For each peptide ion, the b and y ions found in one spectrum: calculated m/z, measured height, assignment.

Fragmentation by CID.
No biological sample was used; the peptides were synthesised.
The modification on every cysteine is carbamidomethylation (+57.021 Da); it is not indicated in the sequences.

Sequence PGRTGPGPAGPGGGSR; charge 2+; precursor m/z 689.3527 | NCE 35
262.151	2	y2
311.183	23	b3
319.172	3	y3
329.667	7	y8(2+)
376.194	6	y4
378.193	5	y9(2+)
396.212	2	b9(2+)
406.704	2	y10(2+)
412.230	9	b4
424.722	2	b10(2+)
433.215	5	y5
455.230	4	y11(2+)
469.252	16	b5
473.249	2	b11(2+)
483.741	4	y12(2+)
501.759	4	b12(2+)
530.268	30	y6
534.265	4	y13(2+)
558.781	4	b14(2+)
566.305	6	b6
587.290	48	y7
602.297	14	b15(2+)
612.316	35	y14(2+)
623.326	32	b7
640.826	33	y15(2+)
658.327	48	y8
720.379	4	b8
755.379	41	y9
791.416	37	b9
812.401	18	y10
848.437	39	b10
909.454	81	y11
945.490	2	b11
966.475	74	y12
1002.512	12	b12
1059.533	11	b13
1067.523	100	y13
1116.554	7	b14
1203.587	19	b15
1223.624	1	y14

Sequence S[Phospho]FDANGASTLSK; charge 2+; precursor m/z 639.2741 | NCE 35
234.145	33	y2
303.676	3	y6(2+)
315.074	34	b2
332.187	36	y7(2+)
347.229	17	y3
389.209	2	y8(2+)
424.727	6	y9(2+)
430.101	43	b3
448.277	37	y4
482.241	8	y10(2+)
501.138	26	b4
535.309	87	y5
555.775	11	y11(2+)
606.346	72	y6
615.181	48	b5
663.367	100	y7
672.203	7	b6
743.240	10	b7
777.410	85	y8
830.272	4	b8
848.447	69	y9
931.319	2	b9
963.474	50	y10
1044.403	10	b10
1110.543	2	y11
1131.435	7	b11

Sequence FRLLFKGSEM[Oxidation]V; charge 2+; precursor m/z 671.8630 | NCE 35
265.122	14	y2
304.177	14	b2
339.210	7	b5(2+)
403.258	10	b6(2+)
417.261	7	b3
475.285	7	b8(2+)
520.278	21	y9(2+)
530.345	34	b4
538.218	17	y5
539.806	14	b9(2+)
598.329	21	y10(2+)
613.324	100	b10(2+)
666.313	7	y6
677.413	24	b5
805.508	66	b6
813.381	14	y7
862.530	10	b7
926.465	7	y8
949.562	10	b8
1039.549	17	y9
1078.604	28	b9

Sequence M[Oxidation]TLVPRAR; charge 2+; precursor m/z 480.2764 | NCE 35
249.090	50	b2
461.243	25	b4
499.310	100	y4
785.434	25	b7

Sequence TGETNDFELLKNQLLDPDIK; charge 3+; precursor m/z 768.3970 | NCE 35
260.197	20	y2
288.119	7	b3
375.224	4	y3
389.167	4	b4
471.269	2	y8(2+)
472.277	73	y4
503.210	7	b5
528.290	7	y9(2+)
587.304	22	y5
592.338	40	y10(2+)
618.237	13	b6
624.809	18	b11(2+)
648.880	24	y11(2+)
681.830	11	b12(2+)
700.388	62	y6
705.422	24	y12(2+)
745.860	42	b13(2+)
802.402	27	b14(2+)
813.472	29	y7
843.477	27	y14(2+)
858.944	24	b15(2+)
894.348	9	b8
900.991	24	y15(2+)
916.457	78	b16(2+)
941.530	7	y8
958.012	51	y16(2+)
964.984	4	b17(2+)
1007.432	9	b9
1008.536	100	y17(2+)
1022.497	29	b18(2+)
1055.573	16	y9
1073.057	40	y18(2+)
1079.039	7	b19(2+)
1101.568	16	y19(2+)
1120.516	20	b10
1248.611	4	b11
1362.654	4	b12

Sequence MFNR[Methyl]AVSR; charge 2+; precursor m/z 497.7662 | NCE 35
175.119	43	y1
262.151	18	y2
279.116	15	b2
301.690	9	y5(2+)
317.660	1	b5(2+)
358.712	11	y6(2+)
361.219	16	y3
367.194	3	b6(2+)
393.159	10	b3
410.710	5	b7(2+)
432.257	100	y4
563.276	15	b4
602.373	5	y5
634.313	14	b5
716.416	13	y6
733.381	72	b6
820.413	74	b7
863.485	2	y7

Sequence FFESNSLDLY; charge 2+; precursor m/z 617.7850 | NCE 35
182.081	22	y1
295.144	22	b2
410.192	18	y3
424.187	10	b3
511.219	8	b4
523.276	14	y4
610.308	9	y5
625.262	5	b5
712.294	10	b6
724.351	6	y6
811.383	12	y7
825.378	27	b7
940.405	40	b8
1053.489	100	b9

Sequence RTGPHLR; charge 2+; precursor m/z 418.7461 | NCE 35
175.119	84	y1
258.156	7	b2
261.661	20	y4(2+)
275.148	45	b5(2+)
288.203	13	y2
290.172	5	y5(2+)
315.178	5	b3
331.690	27	b6(2+)
340.696	31	y6(2+)
412.230	10	b4
425.262	2	y3
522.315	12	y4
549.289	50	b5
579.336	34	y5
662.373	100	b6
680.384	67	y6

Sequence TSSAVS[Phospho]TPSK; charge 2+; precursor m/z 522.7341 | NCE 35
189.087	28	b2
234.145	5	y2
276.119	5	b3
300.125	4	y5(2+)
331.198	21	y3
347.156	14	b4
349.660	5	y6(2+)
385.178	2	y7(2+)
428.694	75	y8(2+)
432.245	18	y4
446.225	41	b5
472.210	19	y9(2+)
599.244	100	y5
613.223	4	b6
698.312	42	y6
714.271	5	b7
769.349	24	y7
811.323	4	b8
856.381	98	y8
898.355	7	b9
943.413	1	y9